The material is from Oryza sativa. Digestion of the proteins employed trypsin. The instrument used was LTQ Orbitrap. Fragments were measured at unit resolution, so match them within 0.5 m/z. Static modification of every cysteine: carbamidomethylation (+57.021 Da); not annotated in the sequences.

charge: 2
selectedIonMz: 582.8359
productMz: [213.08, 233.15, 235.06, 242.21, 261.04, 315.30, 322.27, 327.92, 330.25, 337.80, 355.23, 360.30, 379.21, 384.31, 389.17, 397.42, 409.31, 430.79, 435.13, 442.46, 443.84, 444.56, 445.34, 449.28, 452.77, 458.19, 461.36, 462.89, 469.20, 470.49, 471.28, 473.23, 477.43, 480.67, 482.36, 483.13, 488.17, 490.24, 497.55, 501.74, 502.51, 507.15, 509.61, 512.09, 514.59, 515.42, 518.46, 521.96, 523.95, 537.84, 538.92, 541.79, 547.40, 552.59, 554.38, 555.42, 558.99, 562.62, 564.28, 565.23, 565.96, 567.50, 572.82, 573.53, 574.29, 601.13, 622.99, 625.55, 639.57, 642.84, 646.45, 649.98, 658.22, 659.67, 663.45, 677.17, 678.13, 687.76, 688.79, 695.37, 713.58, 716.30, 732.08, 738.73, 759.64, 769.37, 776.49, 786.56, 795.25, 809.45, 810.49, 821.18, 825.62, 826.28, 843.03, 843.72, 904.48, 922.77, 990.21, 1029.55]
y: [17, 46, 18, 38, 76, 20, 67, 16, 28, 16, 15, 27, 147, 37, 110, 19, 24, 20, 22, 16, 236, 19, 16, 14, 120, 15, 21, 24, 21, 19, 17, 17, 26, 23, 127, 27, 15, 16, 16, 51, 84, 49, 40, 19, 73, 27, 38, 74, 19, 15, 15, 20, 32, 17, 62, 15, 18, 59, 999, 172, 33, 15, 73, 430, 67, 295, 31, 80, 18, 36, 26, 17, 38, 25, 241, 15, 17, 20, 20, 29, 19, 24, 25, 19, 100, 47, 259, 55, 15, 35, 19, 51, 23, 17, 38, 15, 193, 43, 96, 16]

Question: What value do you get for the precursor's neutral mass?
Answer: Computed: 1163.657 Da. Method: (m/z − 1.00728) × 2.

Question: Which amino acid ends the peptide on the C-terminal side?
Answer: Arginine [R].

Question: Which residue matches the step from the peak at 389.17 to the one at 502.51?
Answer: Subtraction gives 113.34, which matches the residue mass of leucine or isoleucine (L/I) (113.08).

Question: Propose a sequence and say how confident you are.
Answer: FLQLVGQGFR - 99%

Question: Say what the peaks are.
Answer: a2 (233.15) | b2 (261.04) | y2 (322.27) | y3 (379.21) | b3 (389.17) | y8++ (452.77) | b4 (502.51) | y4 (507.15) | y5 (564.28) | y5 isotope (565.23) | p-H2O++ (573.53) | b5 (601.13) | y6 (663.45) | b7-NH3 (769.37) | y7 (776.49) | b7 (786.56) | y8 (904.48)